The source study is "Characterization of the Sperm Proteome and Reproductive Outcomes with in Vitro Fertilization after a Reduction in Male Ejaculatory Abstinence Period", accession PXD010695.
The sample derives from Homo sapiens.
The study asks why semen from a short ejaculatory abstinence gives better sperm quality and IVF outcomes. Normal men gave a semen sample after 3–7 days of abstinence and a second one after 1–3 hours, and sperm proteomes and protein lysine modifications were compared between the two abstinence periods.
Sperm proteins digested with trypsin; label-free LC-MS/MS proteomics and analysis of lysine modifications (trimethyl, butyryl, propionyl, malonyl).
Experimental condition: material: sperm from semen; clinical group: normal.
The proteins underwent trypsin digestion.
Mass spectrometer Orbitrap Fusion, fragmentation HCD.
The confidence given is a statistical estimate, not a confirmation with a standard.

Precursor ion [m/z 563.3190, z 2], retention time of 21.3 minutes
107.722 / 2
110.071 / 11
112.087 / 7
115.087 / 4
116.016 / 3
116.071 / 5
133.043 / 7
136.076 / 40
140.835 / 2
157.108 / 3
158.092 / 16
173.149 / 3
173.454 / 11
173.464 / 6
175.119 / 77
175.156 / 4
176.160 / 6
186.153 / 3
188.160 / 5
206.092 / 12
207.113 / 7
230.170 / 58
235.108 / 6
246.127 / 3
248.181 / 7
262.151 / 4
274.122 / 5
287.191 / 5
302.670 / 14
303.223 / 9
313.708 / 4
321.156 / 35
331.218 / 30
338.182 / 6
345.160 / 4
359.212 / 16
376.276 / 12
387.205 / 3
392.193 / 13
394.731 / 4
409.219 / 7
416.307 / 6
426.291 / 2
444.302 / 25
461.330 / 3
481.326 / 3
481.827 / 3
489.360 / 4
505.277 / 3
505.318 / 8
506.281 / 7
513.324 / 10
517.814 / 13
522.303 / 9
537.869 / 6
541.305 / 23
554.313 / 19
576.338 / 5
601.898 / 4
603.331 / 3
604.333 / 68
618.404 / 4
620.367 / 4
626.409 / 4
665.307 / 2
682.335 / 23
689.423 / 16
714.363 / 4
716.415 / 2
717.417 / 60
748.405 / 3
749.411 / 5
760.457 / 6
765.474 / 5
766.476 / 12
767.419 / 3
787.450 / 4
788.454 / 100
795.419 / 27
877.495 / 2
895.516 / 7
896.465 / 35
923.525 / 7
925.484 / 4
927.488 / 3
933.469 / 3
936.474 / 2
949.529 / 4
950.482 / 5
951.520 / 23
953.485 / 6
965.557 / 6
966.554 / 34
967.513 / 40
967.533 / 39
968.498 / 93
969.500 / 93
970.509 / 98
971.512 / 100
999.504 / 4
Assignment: (tmt)-TIC(cam)IAYR
Match confidence: likely, 70%
Could also be: (tmt)-TLC(cam)LAYR [long shot, 25%]
Precursor neutral mass: 1124.623 Da
Peak identities, assuming the first:
Imm-R-NH3 112.09
Imm-C(cam) 133.04
Imm-Y 136.08
y1-H2O 157.11
y1-NH3 158.09
y1 175.12
tag ion 230.17
a1 303.22
y2-NH3 321.16
b1 331.22
y2 338.18
int. C(cam)IA 345.16
int. IC(cam)I 387.21
y3-NH3 392.19
y3 409.22
a2 416.31
b2-H2O 426.29
b2 444.30
y4-NH3 505.28
y4 522.30
prec-H2O^2 554.31
a3 576.34
b3 604.33
y5-NH3 665.31
y5 682.34
a4 689.42
b4 717.42
a5 760.46
b5 788.45
y6 795.42
a6 923.53
b6 951.52